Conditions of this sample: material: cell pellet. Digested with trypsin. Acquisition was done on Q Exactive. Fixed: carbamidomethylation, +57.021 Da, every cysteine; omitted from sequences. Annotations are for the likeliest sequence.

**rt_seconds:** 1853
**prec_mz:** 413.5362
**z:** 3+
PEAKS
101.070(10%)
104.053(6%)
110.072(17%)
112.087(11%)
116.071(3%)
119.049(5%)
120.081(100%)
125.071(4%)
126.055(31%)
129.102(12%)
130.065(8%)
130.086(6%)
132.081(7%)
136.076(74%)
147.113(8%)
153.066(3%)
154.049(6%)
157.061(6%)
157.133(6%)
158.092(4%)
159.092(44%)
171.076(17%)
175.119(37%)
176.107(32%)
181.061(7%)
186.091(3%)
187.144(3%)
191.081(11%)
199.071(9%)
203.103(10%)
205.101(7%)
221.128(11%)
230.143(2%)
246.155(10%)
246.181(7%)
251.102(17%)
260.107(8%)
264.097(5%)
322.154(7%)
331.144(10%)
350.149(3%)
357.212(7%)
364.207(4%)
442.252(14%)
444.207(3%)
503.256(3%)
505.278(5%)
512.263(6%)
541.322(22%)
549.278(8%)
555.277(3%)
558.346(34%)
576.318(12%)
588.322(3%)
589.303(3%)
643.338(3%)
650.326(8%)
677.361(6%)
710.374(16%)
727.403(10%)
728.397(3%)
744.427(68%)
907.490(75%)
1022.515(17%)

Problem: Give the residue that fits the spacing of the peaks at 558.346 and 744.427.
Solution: Observed 186.081, residue mass 186.079, matched to tryptophan (W).

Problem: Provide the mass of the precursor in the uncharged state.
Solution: In daltons, 1237.587, from (m/z − 1.00728) × 3.

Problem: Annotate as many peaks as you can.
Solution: y1 at 175.119 | y3 2+ at 230.143 | y4 at 558.346 | y5 at 744.427 | y6 at 907.490 | y7 at 1022.515 | y8 2+ at 555.277 | y1-NH3 at 158.092 | y3-NH3 at 442.252 | y4-NH3 at 541.322 | y5-NH3 at 727.403 | y5-NH3 2+ at 364.207 | b2-H2O at 199.071 | int. YW-CO at 322.154 | int. YW at 350.149 | Q immonium at 101.070 | R-NH3 immonium at 112.087 | Y immonium at 136.076 | W immonium at 159.092

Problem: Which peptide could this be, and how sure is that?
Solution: ESDYWVQRR (firm)